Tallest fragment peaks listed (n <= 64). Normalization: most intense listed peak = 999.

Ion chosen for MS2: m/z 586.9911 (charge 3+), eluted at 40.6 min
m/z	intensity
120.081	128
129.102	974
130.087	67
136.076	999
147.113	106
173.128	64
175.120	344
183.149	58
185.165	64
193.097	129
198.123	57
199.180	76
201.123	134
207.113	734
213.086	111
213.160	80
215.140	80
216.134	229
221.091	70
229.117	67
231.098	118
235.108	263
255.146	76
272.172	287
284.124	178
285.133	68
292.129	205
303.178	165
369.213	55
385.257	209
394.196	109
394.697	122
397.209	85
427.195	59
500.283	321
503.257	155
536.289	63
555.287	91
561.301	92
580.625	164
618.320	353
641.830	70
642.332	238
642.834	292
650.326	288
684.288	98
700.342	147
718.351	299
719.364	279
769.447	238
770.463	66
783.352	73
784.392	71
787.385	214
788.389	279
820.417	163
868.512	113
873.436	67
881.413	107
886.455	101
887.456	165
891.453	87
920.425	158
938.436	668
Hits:
* KVLVVDDVATTGGSLER | 0.90
PTMs: none
Intensity explained: 14%
Bond coverage: 7 of 16
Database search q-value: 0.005
Measured neutral mass: 1757.951 Da
Residues whose order the peaks leave open: K1-D7, G13-E16
Peaks accounted for: 175.120: y1, 561.301: y5, 618.320: y6, 719.364: y7, 769.447: b7, 820.417: y8, 868.512: b8, 873.436: y9-H2O, 891.453: y9

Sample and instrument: Experimental condition: organism: Metallosphaera javensis and Candidatus Micrarchaeota ARM-1; material: whole cells; treatment: co-culture with symbiont ARM-1. Digestion protease: trypsin. Acquisition details: instrument Orbitrap Exploris 480, fragmentation HCD.